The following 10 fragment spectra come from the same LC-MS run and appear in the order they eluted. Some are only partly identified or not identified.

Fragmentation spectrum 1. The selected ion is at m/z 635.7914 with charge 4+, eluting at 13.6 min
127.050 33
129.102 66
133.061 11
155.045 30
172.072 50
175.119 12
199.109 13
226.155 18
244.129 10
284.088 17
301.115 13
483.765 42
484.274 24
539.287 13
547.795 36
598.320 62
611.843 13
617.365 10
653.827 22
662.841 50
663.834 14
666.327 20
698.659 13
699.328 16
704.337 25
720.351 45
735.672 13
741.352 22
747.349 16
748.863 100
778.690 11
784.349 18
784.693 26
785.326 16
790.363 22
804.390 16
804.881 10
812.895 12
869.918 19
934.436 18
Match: GNEEDKENQGDETQGQQPPQRR
Conf.: high
Runners-up: nothing close
Stretches of unproven order: G1-N2, D5-K6, G15-R21
Fragment assignments:
| m/z | ion |
|---|---|
| 748.863 | y13(2+) |
| 598.320 | y10(2+) |
| 172.072 | b2 |
| 662.841 | y11(2+) |
| 720.351 | y12(2+) |
| 483.765 | y8(2+) |
| 547.795 | y9(2+) |
| 155.045 | b2-17 |
| 704.337 | y18(3+) |
| 790.363 | y20(3+) |
| 869.918 | y15(2+) |
| 934.436 | y16(2+) |
| 284.088 | b3-17 |
| 747.349 | y19(3+) |
| 539.287 | y9-17(2+) |
| 301.115 | b3 |
| 812.895 | y14(2+) |
| 175.119 | y1 |
| 244.129 | DK internal |

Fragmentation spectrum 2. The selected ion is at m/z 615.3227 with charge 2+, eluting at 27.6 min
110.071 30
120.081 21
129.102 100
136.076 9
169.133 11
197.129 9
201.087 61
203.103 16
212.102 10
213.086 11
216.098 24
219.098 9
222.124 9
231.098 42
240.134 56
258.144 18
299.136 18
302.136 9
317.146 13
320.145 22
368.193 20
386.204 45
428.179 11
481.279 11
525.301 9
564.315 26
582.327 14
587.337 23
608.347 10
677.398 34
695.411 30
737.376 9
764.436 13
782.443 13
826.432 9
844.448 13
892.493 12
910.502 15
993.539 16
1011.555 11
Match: EKQPVLSQTEA
Conf.: high
Runners-up: nothing close
Stretches of unproven order: E1-K2, P4-V5, E10-A11
Fragment assignments:
| m/z | ion |
|---|---|
| 201.087 | y2-18 |
| 240.134 | b2-18 |
| 386.204 | b3 |
| 231.098 | TE internal |
| 677.398 | b6-18 |
| 695.411 | b6 |
| 564.315 | b5-18 |
| 216.098 | SQ internal |
| 320.145 | y3 |
| 368.193 | b3-18 |
| 258.144 | b2 |
| 299.136 | SQT-18 internal |
| 993.539 | b9-18 |
| 203.103 | TE-28 internal |
| 910.502 | b8 |
| 582.327 | b5 |
| 782.443 | b7 |
| 844.448 | y8 |
| 764.436 | b7-18 |
| 317.146 | SQT internal |
| 892.493 | b8-18 |
| 213.086 | TE-18 internal |
| 169.133 | PV-28 internal |
| 1011.555 | b9 |
| 826.432 | y8-18 |
| 302.136 | y3-18 |
| 219.098 | y2 |
| 525.301 | PVLSQ internal |
| 197.129 | PV internal |

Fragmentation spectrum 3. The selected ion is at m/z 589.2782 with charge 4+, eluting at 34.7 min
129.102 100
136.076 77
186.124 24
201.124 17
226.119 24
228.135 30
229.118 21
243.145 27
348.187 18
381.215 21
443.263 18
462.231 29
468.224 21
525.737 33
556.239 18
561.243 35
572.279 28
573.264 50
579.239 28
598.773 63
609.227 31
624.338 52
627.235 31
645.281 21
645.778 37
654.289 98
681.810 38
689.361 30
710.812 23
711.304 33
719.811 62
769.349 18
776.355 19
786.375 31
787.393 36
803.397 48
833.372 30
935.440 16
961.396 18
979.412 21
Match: GRM(ox)SMKEVDEQMLNVQNKNS
Conf.: low
Runners-up: GRMSM(ox)KEVDEQMLNVQNKNS (low)
Too few site-determining ions to place the modification firmly.
Fragment assignments for the first candidate:
| m/z | ion |
|---|---|
| 654.289 | b11(2+) |
| 719.811 | b12(2+) |
| 573.264 | y5-17 |
| 803.397 | y7 |
| 645.778 | b11-17(2+) |
| 525.737 | b9(2+) |
| 711.304 | b12-17(2+) |
| 786.375 | y7-17 |
| 228.135 | LN internal |
| 689.361 | y6 |
| 833.372 | b14(2+) |
| 462.231 | y4 |
| 572.279 | y5-18 |
| 579.239 | b5 |
| 243.145 | NK internal |
| 710.812 | b12-18(2+) |
| 645.281 | b11-18(2+) |
| 229.118 | EV internal |
| 468.224 | b8(2+) |
| 776.355 | b13(2+) |
| 348.187 | y3 |
| 201.124 | EV-28 internal |
| 935.440 | b8 |
Likely also present: EGDHSTPPSAYGSVKAY (3+, m/z 589.27): y3 381.215, y6 624.338, b6 627.235, y7 787.393, b10 979.412

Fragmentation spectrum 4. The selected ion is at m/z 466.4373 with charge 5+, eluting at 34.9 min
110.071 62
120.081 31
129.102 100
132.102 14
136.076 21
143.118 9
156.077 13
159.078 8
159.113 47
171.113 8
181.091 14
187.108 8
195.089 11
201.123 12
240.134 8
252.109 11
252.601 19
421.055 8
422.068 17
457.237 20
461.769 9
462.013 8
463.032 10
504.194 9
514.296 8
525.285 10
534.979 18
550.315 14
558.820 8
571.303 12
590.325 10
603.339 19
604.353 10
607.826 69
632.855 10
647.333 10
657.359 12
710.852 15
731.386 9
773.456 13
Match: HNHDLGENHHLRVSFSKSTI
Conf.: fairly high
Runners-up: nothing close
Stretches of unproven order: H1-N2, G6-T19
Fragment assignments:
| m/z | ion |
|---|---|
| 110.071 | immonium H |
| 120.081 | immonium F |
| 252.601 | b4(2+) |
| 132.102 | y1 |
| 571.303 | y15(3+) |
| 195.089 | b3(2+) |
| 252.109 | b2 |
| 463.032 | parent-17(5+) |
| 647.333 | y17(3+) |
| 504.194 | b4 |

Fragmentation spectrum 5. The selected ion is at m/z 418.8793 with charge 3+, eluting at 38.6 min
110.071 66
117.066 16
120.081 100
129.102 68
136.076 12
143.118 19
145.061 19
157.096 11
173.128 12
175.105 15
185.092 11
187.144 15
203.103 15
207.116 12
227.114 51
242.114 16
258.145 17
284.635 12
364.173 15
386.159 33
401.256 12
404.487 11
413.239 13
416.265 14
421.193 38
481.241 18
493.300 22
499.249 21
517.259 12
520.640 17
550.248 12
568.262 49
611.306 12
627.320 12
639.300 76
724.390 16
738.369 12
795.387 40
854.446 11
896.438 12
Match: SGLTTGVAFGHHA
Conf.: high
Runners-up: nothing close
Stretches of unproven order: S1-G2, H12-A13
Fragment assignments:
| m/z | ion |
|---|---|
| 120.081 | immonium F |
| 639.300 | y6 |
| 129.102 | GV-28 internal |
| 110.071 | immonium H |
| 227.114 | y2 |
| 568.262 | y5 |
| 795.387 | y8 |
| 421.193 | y4 |
| 499.249 | y10(2+) |
| 145.061 | b2 |
| 258.145 | b3 |
| 117.066 | a2 |
| 364.173 | y3 |
| 203.103 | TT internal |
| 896.438 | y9 |
| 284.635 | y5(2+) |
| 517.259 | b6 |
| 738.369 | y7 |
| 185.092 | TT-18 internal |
| 157.096 | GV internal |

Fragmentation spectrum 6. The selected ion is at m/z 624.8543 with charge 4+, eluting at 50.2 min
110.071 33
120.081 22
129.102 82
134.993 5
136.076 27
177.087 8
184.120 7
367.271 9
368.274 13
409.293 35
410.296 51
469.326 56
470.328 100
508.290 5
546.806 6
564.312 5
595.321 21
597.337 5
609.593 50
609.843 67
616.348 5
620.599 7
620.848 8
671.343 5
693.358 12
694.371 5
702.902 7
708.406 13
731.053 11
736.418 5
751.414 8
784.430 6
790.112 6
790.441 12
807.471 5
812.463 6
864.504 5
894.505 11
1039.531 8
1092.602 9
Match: KNADELVKQKIHPTSVISGYRL
Conf.: fairly high
Runners-up: nothing close
Stretches of unproven order: N2-L6, V7-H12, P13-T14, G19-L22
Fragment assignments:
| m/z | ion |
|---|---|
| 110.071 | immonium H |
| 136.076 | immonium Y |
| 595.321 | y5 |
| 708.406 | y6 |
| 790.441 | y7-17 |
| 894.505 | y8 |
| 1092.602 | y10 |
| 620.848 | parent-17(4+) M+1 |
| 620.599 | parent-17(4+) |
| 702.902 | b12(2+) |
| 790.112 | y21(3+) |
| 546.806 | y10(2+) |
| 508.290 | y4 |
| 671.343 | b6 |
| 807.471 | y7 |

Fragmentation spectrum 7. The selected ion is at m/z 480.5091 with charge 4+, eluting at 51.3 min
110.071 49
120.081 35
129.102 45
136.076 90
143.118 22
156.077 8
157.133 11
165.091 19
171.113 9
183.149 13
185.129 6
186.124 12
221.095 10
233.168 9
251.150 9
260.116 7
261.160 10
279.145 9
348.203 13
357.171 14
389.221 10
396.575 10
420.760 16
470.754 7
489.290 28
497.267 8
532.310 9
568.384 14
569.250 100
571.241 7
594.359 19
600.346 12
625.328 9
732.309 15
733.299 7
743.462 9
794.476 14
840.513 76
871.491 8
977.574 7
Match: RCPPDYPIHPPRVKLM
Conf.: fairly high
Runners-up: nothing close
Stretches of unproven order: R1-C2, P4-D5, P7-I8, P11-M16
Fragment assignments:
| m/z | ion |
|---|---|
| 569.250 | b5 |
| 136.076 | immonium Y |
| 840.513 | y7 |
| 110.071 | immonium H |
| 489.290 | y8(2+) |
| 594.359 | y10(2+) |
| 420.760 | y7(2+) |
| 732.309 | b6 |
| 357.171 | b3 |
| 348.203 | PIH internal |
| 396.575 | y10(3+) |
| 251.150 | IH internal |
| 743.462 | y6 |
| 977.574 | y8 |
| 260.116 | b2 |

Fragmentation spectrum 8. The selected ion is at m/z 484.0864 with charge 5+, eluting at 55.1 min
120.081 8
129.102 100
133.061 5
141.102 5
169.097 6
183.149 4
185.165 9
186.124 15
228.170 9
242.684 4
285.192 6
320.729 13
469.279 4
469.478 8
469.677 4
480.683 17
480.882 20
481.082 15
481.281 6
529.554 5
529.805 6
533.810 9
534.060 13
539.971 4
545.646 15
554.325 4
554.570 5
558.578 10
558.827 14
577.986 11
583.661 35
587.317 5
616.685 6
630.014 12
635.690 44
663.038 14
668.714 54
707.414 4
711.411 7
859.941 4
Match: GKVKVGVNGFGRIGRLVTRAAFN
Conf.: fairly high
Runners-up: nothing close
Stretches of unproven order: G1-K2, G9-F22
Fragment assignments:
| m/z | ion |
|---|---|
| 668.714 | y19(3+) |
| 635.690 | y18(3+) |
| 583.661 | y16(3+) |
| 480.882 | parent-17(5+) M+1 |
| 480.683 | parent-17(5+) |
| 545.646 | y15(3+) |
| 481.082 | parent-17(5+) M+2 |
| 186.124 | b2 |
| 228.170 | KV internal |
| 120.081 | immonium F |
| 711.411 | y20(3+) |
| 285.192 | b3 |
| 616.685 | y17(3+) |
| 481.281 | parent-17(5+) M+3 |
| 169.097 | b2-17 |
| 133.061 | y1 |
| 707.414 | y13-17(2+) |

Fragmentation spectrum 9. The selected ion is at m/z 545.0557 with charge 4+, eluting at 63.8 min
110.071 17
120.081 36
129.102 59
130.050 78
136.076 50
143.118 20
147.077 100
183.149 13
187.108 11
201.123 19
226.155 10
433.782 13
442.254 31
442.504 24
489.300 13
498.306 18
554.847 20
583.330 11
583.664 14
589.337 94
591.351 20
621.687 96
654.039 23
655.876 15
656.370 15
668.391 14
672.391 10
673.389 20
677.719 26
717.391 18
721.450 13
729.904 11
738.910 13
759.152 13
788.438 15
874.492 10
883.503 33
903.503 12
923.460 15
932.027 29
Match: (ac)-ALKRINKELSDLARDPPAQ
Conf.: fairly high
Runners-up: nothing close
Stretches of unproven order: A1-K7, S10-D11, L12-D15
Fragment assignments:
| m/z | ion |
|---|---|
| 147.077 | y1 |
| 621.687 | b16(3+) |
| 589.337 | b15(3+) |
| 130.050 | y1-17 |
| 883.503 | b15(2+) |
| 932.027 | b16(2+) |
| 677.719 | b18(3+) |
| 654.039 | b17(3+) |
| 554.847 | b9(2+) |
| 201.123 | LS internal |
| 498.306 | b8(2+) |
| 655.876 | b11(2+) |
| 433.782 | b7(2+) |
| 489.300 | b8-18(2+) |
| 874.492 | b15-18(2+) |

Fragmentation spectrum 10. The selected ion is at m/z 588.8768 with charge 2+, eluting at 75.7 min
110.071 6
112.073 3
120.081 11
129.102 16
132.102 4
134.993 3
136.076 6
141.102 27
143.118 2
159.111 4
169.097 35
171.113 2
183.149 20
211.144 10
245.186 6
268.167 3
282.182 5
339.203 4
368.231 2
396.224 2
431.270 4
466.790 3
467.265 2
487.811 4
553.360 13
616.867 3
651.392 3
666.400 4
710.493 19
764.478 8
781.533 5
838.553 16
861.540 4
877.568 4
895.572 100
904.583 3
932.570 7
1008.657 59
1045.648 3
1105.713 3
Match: APLGGAPRLVLL
Conf.: high
Runners-up: nothing close
Stretches of unproven order: P7-V10
Fragment assignments:
| m/z | ion |
|---|---|
| 895.572 | y9 |
| 1008.657 | y10 |
| 169.097 | b2 |
| 141.102 | a2 |
| 183.149 | PL-28 internal |
| 710.493 | y6 |
| 838.553 | y8 |
| 553.360 | y11(2+) |
| 211.144 | PL internal |
| 932.570 | b10 |
| 245.186 | y2 |
| 282.182 | b3 |
| 781.533 | y7 |
| 339.203 | b4 |
| 132.102 | y1 |
| 268.167 | PLG internal |
| 1105.713 | y11 |
| 466.790 | b10(2+) |
| 1045.648 | b11 |
| 143.118 | LG-28 internal |
| 396.224 | b5 |
| 467.265 | b6 |
| 368.231 | a5 |
| 171.113 | LG internal |

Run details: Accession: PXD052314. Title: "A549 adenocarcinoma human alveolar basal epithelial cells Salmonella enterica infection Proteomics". Species in the dataset: Escherichia coli and Homo sapiens. Conditions of this sample: strain: A549; material: cells. A protease was not used on the sample before the peptides were measured. Instrument: Orbitrap Exploris 480 (fragmentation by HCD).